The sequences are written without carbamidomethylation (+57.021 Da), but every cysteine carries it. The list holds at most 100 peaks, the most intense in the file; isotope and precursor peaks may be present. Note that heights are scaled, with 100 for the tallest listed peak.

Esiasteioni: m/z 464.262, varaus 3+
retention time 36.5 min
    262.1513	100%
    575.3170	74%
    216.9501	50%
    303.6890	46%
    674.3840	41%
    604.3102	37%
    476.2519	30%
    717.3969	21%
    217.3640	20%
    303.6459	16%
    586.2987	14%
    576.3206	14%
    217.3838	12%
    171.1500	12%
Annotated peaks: y2 = 262.15 | y4 = 476.25 | y5 = 575.32 | a6 = 576.32 | b6-H2O = 586.30 | b6 = 604.31 | y6 = 674.38 | b7 = 717.40
Best hit: M(ox)KAAVSIVVVDSR, probability 90%
Modifications: oxidation on M1 | Formula: C59H107N17O19S | Share of listed intensity explained: 68% | Source protein: Large ribosomal subunit protein uL10 (rplJ, Q8DUH2) | Location: 20-32 | Order not fixed by the main ion series: M1-S6, V10-D11, S12-R13

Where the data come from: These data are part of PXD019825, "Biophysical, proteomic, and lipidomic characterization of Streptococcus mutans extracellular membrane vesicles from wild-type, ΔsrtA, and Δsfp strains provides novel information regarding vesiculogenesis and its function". Source organism: Streptococcus mutans serotype C. The sample: material: cytoplasmic membrane; medium: Terleckyj defined medium; genotype: wild type. The digest was prepared with trypsin. The measurements were made on Q Exactive HF.